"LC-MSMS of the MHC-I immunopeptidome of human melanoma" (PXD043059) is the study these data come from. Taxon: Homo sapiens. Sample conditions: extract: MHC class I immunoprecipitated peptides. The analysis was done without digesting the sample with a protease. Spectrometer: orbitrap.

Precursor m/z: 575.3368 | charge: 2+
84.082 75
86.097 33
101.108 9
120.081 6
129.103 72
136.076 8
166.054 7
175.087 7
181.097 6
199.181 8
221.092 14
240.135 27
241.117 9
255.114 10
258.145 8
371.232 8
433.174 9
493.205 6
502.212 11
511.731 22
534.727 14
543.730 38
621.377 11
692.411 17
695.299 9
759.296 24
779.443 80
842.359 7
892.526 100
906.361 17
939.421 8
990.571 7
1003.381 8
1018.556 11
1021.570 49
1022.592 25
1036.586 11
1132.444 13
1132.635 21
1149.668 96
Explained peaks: y5 = 621.377 | y6 = 692.411 | y7 = 779.443 | y8 = 892.526 | y9 = 1021.570 | b2 = 258.145 | b3 = 371.232 | b2-H2O = 240.135 | b2-NH3 = 241.117 | a1 = 101.108 | precursor = 1149.668 | imm K-NH3 = 84.082 | imm L/I = 86.097 | imm Y = 136.076
Putative peptide: KEISAGRIYI
Estimated probability: 85%
Could also be: KELSIAIRGY (10%)
More than one sequence is compatible with the scan.
Elemental formula: C52H88N14O15; Precursor error: +3.2 ppm; Bonds covered: 5 of 9; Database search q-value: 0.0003; Protein: Receptor tyrosine-protein kinase erbB-3 (ERBB3, P21860); Protein's organism: Homo sapiens; Order not fixed by the main ion series: G6-I10